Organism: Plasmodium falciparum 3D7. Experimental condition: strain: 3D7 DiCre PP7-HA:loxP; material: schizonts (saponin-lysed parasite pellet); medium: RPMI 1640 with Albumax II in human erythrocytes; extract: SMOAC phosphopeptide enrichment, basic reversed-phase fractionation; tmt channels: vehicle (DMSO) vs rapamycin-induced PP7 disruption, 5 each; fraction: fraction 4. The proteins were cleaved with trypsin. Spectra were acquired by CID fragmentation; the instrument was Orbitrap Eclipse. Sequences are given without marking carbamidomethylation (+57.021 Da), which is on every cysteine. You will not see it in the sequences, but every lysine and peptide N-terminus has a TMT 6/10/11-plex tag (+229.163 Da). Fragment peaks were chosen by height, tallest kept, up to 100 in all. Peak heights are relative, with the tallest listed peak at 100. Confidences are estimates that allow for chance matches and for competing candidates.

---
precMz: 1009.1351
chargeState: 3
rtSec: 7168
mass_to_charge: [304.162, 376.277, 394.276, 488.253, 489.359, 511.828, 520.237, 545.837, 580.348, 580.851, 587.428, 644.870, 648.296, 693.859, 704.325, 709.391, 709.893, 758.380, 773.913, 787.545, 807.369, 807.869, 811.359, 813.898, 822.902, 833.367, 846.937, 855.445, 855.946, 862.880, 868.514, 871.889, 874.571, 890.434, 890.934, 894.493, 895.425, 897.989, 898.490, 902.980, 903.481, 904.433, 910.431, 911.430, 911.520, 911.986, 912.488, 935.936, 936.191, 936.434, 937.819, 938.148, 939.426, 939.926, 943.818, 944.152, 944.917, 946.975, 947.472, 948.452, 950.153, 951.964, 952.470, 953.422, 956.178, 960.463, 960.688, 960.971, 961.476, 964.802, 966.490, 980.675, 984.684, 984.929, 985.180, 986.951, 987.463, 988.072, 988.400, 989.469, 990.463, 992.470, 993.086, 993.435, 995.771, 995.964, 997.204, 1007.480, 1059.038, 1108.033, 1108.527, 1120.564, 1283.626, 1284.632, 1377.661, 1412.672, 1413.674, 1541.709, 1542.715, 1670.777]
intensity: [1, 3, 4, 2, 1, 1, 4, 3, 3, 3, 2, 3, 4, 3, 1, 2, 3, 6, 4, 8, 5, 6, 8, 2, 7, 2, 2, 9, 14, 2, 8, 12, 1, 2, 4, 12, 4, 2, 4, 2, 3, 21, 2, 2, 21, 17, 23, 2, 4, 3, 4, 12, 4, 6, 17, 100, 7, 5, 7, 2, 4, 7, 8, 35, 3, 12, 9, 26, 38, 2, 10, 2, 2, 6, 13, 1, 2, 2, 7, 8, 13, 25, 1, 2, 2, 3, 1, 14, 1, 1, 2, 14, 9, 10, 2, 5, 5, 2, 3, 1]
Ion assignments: 304.162 = y2 | 394.276 = b3++ | 488.253 = internal-PVYQ | 520.237 = y4 | 545.837 = b6-H3PO4++ | 587.428 = b1 | 648.296 = y5 | 693.859 = b8-H3PO4++ | 704.325 = internal-PVYQSE | 758.380 = b9-H3PO4++ | 787.545 = b3 | 807.369 = b9++ | 807.869 = b9++ M+1 | 811.359 = y6 | 822.902 = b10-H3PO4++ | 862.880 = b10-H2O++ | 871.889 = b10++ | 874.571 = b4 | 904.433 = b11-H3PO4++ | 910.431 = y7 | 911.430 = y7 M+1 | 953.422 = b11++ | 960.971 = b12-H3PO4++ | 961.476 = b12-H3PO4++ M+1 | 989.469 = y8-H2O | 990.463 = y8-NH3 | 1007.480 = y8 | 1059.038 = b14-H3PO4++ | 1108.033 = b14++ | 1108.527 = b14++ M+1 | 1120.564 = y9 | 1283.626 = y10 | 1284.632 = y10 M+1 | 1412.672 = y11 | 1413.674 = y11 M+1 | 1541.709 = y12 | 1542.715 = y12 M+1
Leading candidate: KTVSFS[+79.9663]S[+79.9663]EEEYIPVYQSEER
Assignment confidence: probable, 85%
Runners-up: KTVS[+79.9663]FSS[+79.9663]EEEYIPVYQSEER, outside chance, 10%
Elemental formula: C122[13C]8H201N27[15N]2O49P2 | Calculated monoisotopic mass: 3024.3812 Da | Mass error: +0.7 ppm | Intensity explained: 39% | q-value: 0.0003 | Protein: Ribosome quality control complex subunit 2 (PF3D7_1202600, A0A144A0J9) | Taxon: Plasmodium falciparum | Observed mass: 3024.383 Da